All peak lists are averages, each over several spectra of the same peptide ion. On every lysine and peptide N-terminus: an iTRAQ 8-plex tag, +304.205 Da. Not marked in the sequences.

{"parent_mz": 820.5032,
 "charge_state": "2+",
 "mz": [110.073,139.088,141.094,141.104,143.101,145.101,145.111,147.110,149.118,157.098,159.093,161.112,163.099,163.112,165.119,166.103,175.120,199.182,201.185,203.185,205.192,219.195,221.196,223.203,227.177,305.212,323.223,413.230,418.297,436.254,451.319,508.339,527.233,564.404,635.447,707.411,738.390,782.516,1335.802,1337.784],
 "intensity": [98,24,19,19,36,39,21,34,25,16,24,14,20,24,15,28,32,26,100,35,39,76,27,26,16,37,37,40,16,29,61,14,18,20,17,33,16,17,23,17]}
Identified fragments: cleaved tag = 305.21, y1+ = 451.32, y2+ = 564.40, y3+ = 635.45, y4+ = 782.52
Putative IDs: {"PQNTLFAIK": 0.90}
Intensity explained: 12%
Bond coverage: 4 of 8
From protein: Chaperone protein DnaK (dnaK, P0A6Y8)
Residues the ladder does not order: P1-L5

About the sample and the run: Sample: Escherichia coli. Fragmentation technique: HCD.